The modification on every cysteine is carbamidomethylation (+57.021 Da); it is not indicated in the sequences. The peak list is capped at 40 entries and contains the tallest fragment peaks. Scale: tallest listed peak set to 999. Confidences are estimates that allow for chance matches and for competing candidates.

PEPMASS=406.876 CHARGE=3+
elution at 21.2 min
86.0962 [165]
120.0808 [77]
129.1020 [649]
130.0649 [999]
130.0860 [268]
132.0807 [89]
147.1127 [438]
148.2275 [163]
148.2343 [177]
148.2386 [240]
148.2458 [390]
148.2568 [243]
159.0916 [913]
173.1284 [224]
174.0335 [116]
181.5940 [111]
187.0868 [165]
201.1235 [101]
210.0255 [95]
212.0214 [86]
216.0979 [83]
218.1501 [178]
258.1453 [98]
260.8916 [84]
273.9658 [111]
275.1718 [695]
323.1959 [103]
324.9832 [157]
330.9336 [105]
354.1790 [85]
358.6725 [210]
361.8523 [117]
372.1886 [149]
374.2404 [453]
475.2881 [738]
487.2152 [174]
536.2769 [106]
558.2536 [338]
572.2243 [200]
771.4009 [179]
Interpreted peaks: 147.1127 -> y1 +K; 218.1501 -> y2 +A; 275.1718 -> y3 +G; 374.2404 -> y4 +V; 475.2881 -> y5 +T; 372.1886 -> b4; 487.2152 -> b5 +D; 558.2536 -> b6 +A; 129.1020 -> y1-H2O; 130.0860 -> y1-NH3; 201.1235 -> y2-NH3; 258.1453 -> y3-NH3; 354.1790 -> b4-H2O; 159.0916 -> imm(W)
Potential peptides: {"GDKADAWTVGAK": 0.99}
Elemental formula: C53H83N15O18 | Calculated monoisotopic mass: 1217.6041 Da | Intensity explained: 52% | Order taken from the database: G1-A4

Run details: The digest was prepared with trypsin. Acquired on Orbitrap Eclipse.